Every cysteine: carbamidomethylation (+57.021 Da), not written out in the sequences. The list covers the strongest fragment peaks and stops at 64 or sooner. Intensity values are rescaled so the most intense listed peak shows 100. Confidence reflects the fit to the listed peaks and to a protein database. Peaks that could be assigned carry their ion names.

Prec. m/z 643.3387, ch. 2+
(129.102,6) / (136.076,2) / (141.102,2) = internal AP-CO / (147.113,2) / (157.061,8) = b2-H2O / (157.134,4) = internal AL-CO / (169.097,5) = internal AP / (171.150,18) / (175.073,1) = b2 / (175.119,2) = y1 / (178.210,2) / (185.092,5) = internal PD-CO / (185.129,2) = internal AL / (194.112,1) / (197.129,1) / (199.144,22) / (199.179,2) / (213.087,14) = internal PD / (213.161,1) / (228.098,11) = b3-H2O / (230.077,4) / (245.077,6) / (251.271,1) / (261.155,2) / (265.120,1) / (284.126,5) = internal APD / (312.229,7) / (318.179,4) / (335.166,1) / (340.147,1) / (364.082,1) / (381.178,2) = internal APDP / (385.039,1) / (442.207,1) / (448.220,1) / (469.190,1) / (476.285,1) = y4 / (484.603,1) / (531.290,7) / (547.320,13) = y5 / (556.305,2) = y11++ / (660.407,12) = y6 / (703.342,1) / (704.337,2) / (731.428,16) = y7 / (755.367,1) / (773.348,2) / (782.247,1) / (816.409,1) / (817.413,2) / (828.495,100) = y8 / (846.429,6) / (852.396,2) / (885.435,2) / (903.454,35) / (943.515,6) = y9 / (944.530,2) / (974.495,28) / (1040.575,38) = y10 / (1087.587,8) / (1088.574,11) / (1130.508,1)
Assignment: SSAPDPALASTLR
Conf.: almost certain
Modified residues: none
Elemental formula: C54H92N16O20
Mass error: -3.5 ppm
Cleavages seen: 9 of 12
Taxon: Trichoplusia ni
Order not shown by the fragments: S10-L12

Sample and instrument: The study covers Spodoptera frugiperda and Trichoplusia ni. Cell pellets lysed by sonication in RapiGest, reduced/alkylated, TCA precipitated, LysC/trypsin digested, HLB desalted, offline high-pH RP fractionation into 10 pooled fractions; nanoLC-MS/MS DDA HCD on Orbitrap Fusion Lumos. Conditions of this sample: strain: High Five; material: cells; extract: tryptic peptides, high pH reversed-phase prefractionated; method: MaxQuant Andromeda peak list, HCD FTMS. The proteins underwent trypsin digestion. Note that fragments of known charge are reported as if singly charged.